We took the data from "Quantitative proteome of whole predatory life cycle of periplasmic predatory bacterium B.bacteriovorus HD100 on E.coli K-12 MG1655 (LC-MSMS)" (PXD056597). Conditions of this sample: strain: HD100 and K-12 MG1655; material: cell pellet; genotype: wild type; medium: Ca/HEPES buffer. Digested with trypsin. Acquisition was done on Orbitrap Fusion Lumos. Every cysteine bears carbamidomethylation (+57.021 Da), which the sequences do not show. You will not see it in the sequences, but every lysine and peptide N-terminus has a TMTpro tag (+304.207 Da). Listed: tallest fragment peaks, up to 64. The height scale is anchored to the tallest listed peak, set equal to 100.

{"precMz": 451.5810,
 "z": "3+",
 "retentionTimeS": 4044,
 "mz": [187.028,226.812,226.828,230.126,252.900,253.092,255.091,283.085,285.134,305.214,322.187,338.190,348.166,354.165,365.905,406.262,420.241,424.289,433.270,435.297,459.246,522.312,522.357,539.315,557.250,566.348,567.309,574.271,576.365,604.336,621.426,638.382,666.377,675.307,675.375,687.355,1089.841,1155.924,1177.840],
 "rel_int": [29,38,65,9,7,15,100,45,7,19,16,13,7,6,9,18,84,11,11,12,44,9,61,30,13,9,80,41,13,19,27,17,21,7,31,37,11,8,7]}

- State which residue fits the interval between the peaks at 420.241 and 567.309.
  Observed difference: 147.068. Matching residue: phenylalanine (F). Residue mass: 147.068.

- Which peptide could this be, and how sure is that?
  1. DFVLDHFR, high, 99%

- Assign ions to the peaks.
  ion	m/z
b1	420.241
b2	567.309
y3	459.246
y4	574.271
y5	687.355
a2	539.315
b3	666.377
whole tag	305.214
a3	638.382
y2	322.187
y4-NH3	557.250
y3++	230.126

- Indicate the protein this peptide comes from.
  Helicase (hrpB, Q6MIP3), residues 602 to 609.